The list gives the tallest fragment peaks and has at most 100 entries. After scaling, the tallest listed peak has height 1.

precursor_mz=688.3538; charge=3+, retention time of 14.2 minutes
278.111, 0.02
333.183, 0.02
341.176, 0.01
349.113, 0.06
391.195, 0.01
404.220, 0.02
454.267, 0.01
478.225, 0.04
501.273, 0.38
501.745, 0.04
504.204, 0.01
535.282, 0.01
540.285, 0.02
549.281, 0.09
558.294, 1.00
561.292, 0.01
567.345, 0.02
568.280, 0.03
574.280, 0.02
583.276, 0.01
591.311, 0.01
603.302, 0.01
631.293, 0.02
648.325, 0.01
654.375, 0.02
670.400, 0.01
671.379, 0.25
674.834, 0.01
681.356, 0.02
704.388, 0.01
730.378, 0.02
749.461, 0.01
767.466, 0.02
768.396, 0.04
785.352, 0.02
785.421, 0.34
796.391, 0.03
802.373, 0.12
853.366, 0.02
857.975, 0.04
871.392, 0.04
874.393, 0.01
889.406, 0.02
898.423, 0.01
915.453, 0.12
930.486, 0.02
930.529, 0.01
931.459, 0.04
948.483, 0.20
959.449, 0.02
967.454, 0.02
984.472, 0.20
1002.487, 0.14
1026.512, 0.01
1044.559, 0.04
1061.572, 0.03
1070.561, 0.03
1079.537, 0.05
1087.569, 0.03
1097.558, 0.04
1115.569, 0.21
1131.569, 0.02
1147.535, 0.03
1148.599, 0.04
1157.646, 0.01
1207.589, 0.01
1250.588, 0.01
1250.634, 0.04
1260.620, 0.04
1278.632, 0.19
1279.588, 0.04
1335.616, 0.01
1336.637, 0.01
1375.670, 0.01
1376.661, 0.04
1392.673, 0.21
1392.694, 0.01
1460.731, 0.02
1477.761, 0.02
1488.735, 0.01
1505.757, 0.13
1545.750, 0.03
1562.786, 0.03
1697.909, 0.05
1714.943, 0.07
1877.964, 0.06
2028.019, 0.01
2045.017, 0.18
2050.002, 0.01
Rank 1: ANM[+31.9898]PDKIISLYNIGPAASR, 90%
Modifications: dioxidation on M3; Elemental formula: C89H147N25O29S; Calculated mass: 2062.0517 Da; Precursor mass error: -5.9 ppm; Intensity explained: 82%; Bonds covered: 12 of 18; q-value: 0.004; Order not shown by the fragments: A1-N2, P4-I7, A17-R19
Fragment assignments: 333.183 is y3, 404.220 is y4, 501.273 is y5, 558.294 is y6, 671.379 is y7, 785.421 is y8, 948.483 is y9, 1061.572 is y10, 1148.599 is y11, 1714.943 is y16, 857.975 is y16^2+, 1877.964 is y17, 349.113 is b3, 802.373 is b7, 915.453 is b8, 1002.487 is b9, 501.745 is b9^2+, 1115.569 is b10, 1278.632 is b11, 1392.673 is b12, 1505.757 is b13, 1562.786 is b14, 540.285 is y6-H2O, 768.396 is y8-NH3, 930.486 is y9-H2O, 931.459 is y9-NH3, 1131.569 is y11-NH3, 1697.909 is y16-NH3, 785.352 is b7-NH3, 898.423 is b8-NH3, 984.472 is b9-H2O, 1097.558 is b10-H2O, 549.281 is b10-H2O^2+, 1260.620 is b11-H2O, 1488.735 is b13-NH3, 1545.750 is b14-NH3, 1087.569 is a10, 1250.634 is a11, 1477.761 is a13, 278.111 is internal-YN, 391.195 is internal-LYN, 478.225 is internal-SLYN, 567.345 is internal-PDKII, 654.375 is internal-PDKIIS

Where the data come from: Peptides were produced with trypsin as the protease. MS instrument: timsTOF Pro | fragmentation: CID.